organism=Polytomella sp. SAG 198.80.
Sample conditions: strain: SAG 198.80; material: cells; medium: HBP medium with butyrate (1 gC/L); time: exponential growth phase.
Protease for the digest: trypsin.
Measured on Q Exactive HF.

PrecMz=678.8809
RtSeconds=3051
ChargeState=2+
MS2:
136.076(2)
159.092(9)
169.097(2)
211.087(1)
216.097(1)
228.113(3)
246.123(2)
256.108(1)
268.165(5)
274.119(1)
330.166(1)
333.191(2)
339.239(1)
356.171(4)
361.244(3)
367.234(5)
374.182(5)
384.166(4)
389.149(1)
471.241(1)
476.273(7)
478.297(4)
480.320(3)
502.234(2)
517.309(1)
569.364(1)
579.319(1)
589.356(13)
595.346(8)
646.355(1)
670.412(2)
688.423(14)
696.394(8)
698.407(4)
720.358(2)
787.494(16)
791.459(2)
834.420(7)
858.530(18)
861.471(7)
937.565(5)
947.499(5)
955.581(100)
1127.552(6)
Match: AGSWPAVVLDTLK
Match probability: 0.99
Other possibilities: none close
PTMs: none | Chemical formula: C63H101N15O18 | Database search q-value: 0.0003 | From protein: Amine oxidase domain-containing protein (PPAR00522_LOCUS11308, A0A7S0UXR5) | Residues: 383-395 | Precursor neutral mass: 1355.747 Da | Residues the ladder does not order: A1-S3, T11-K13
Annotated peaks: Imm-W (159.092); int PA (169.097); b3 (216.097); int SW-CO (246.123); int SW-H2O (256.108); int PAV (268.165); int SW (274.119); int LDT (330.166); y3 (361.244); int PAVV (367.234); b4-H2O (384.166); y4 (476.273); y9++ (478.297); int PAVVL (480.320); y5 (589.356); int PAVVLD (595.346); y6-H2O (670.412); y6 (688.423); y7 (787.494); y8 (858.530); y9-H2O (937.565); y9 (955.581)